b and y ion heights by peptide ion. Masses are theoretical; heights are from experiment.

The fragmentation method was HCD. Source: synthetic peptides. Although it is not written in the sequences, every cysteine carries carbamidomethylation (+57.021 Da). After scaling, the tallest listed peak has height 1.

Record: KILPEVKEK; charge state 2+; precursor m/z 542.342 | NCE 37
<pre>
	147.11 (0.08) <y1>
	242.19 (0.08) <b2>
	276.16 (0.11) <y2>
	355.27 (0.19) <b3>
	365.21 (0.19) <y6++>
	404.25 (0.33) <y3>
	503.32 (0.28) <y4>
	632.36 (0.08) <y5>
	729.41 (1.00) <y6>
	842.50 (0.58) <y7>
	955.58 (0.20) <y8>
</pre>

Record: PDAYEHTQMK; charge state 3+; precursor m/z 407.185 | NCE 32
<pre>
	136.08 (1.00) <imm Y>
	147.11 (0.36) <y1>
	213.09 (0.31) <b2>
	278.15 (0.27) <y2>
	284.12 (0.25) <b3>
	322.66 (0.14) <y5++>
	357.15 (0.12) <b6++>
	387.18 (0.05) <y6++>
	406.21 (0.10) <y3>
	407.67 (0.07) <b7++>
	447.19 (0.06) <b4>
	468.72 (0.17) <y7++>
	471.70 (0.06) <b8++>
	504.23 (0.09) <y8++>
	507.26 (0.36) <y4>
	561.75 (0.08) <y9++>
	576.23 (0.07) <b5>
	644.32 (0.29) <y5>
	713.29 (0.03) <b6>
	773.36 (0.21) <y6>
	814.34 (0.02) <b7>
	936.42 (0.10) <y7>
	942.40 (0.01) <b8>
</pre>

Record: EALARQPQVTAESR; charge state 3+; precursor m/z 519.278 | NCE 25
<pre>
	201.09 (0.15) <b2>
	262.15 (0.12) <y2>
	282.14 (0.13) <y5++>
	314.17 (0.04) <b3>
	331.68 (0.04) <y6++>
	391.19 (0.16) <y3>
	444.23 (0.24) <y8++>
	447.74 (0.07) <b8++>
	462.23 (0.31) <y4>
	497.28 (0.05) <b9++>
	563.28 (1.00) <y5>
	586.31 (0.34) <y10++>
	621.83 (0.71) <y11++>
	662.35 (0.61) <y6>
	669.37 (0.06) <b6>
	678.37 (0.70) <y12++>
	713.89 (0.08) <y13++>
	790.41 (0.06) <y7>
	887.46 (0.06) <y8>
	894.48 (0.03) <b8>
	993.55 (0.02) <b9>
</pre>

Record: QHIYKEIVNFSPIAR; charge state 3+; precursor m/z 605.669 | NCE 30
<pre>
	175.12 (0.11) <y1>
	228.65 (0.14) <y4++>
	246.16 (0.05) <y2>
	266.12 (0.12) <b2>
	272.17 (0.04) <y5++>
	345.70 (0.01) <y6++>
	359.24 (0.05) <y3>
	379.21 (0.09) <b3>
	456.29 (0.86) <y4>
	456.75 (0.03) <b7++>
	506.28 (0.05) <b8++>
	542.27 (0.06) <b4>
	543.32 (0.83) <y5>
	563.31 (0.06) <b9++>
	637.37 (0.09) <y11++>
	690.39 (0.64) <y6>
	718.90 (0.12) <y12++>
	775.44 (0.12) <y13++>
	799.41 (0.03) <b6>
	804.44 (1.00) <y7>
	903.50 (0.33) <y8>
	912.49 (0.04) <b7>
	1016.59 (0.08) <y9>
	1145.63 (0.08) <y10>
</pre>

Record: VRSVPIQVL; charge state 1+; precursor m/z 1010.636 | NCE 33
<pre>
	132.10 (0.05) <y1>
	256.18 (0.20) <b2>
	343.21 (0.26) <b3>
	359.23 (0.13) <y3>
	442.28 (0.35) <b4>
	569.37 (1.00) <y5>
	652.41 (0.08) <b6>
	668.43 (0.10) <y6>
	780.47 (0.20) <b7>
	879.54 (0.30) <b8>
	911.57 (0.06) <y8>
</pre>

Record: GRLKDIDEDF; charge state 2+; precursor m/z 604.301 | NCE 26
<pre>
	166.09 (0.10) <y1>
	214.13 (0.02) <b2>
	281.11 (0.14) <y2>
	327.21 (0.01) <b3>
	342.21 (0.01) <b6++>
	399.73 (0.10) <b7++>
	410.16 (0.03) <y3>
	455.31 (0.05) <b4>
	464.25 (0.16) <b8++>
	521.76 (1.00) <b9++>
	525.18 (0.03) <y4>
	570.34 (0.13) <b5>
	638.27 (0.03) <y5>
	683.42 (0.10) <b6>
	798.45 (0.13) <b7>
	927.49 (0.10) <b8>
	1042.52 (0.05) <b9>
</pre>